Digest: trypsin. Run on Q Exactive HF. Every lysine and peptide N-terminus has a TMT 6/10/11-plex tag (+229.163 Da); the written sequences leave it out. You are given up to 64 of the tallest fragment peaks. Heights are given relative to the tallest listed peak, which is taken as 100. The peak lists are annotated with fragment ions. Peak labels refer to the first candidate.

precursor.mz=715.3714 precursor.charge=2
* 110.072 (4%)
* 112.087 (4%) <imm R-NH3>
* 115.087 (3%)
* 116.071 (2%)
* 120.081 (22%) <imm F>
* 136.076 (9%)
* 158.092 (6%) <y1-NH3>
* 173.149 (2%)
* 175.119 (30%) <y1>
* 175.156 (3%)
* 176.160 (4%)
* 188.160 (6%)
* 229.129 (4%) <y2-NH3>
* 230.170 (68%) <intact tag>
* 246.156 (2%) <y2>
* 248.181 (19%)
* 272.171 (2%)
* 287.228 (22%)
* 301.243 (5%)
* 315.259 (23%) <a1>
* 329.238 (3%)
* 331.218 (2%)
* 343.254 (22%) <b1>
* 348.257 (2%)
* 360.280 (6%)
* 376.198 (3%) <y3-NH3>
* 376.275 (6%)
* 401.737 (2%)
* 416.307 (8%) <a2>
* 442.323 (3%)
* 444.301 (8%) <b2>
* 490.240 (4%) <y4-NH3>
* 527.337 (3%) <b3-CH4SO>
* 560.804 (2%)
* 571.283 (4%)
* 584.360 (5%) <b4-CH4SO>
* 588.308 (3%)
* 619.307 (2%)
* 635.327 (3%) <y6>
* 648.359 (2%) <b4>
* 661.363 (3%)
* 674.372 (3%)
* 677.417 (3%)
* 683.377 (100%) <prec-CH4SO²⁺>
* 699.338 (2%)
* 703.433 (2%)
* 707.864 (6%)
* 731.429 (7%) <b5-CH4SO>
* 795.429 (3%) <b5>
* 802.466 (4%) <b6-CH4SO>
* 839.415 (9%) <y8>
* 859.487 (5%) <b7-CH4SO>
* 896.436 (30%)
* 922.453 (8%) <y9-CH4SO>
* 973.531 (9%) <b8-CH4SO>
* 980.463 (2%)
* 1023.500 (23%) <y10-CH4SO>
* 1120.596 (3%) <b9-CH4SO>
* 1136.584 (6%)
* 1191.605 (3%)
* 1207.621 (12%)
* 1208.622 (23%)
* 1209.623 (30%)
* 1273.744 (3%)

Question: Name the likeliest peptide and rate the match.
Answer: ITM(+15.99)GFAGNFAR
Conf.: secure, 99%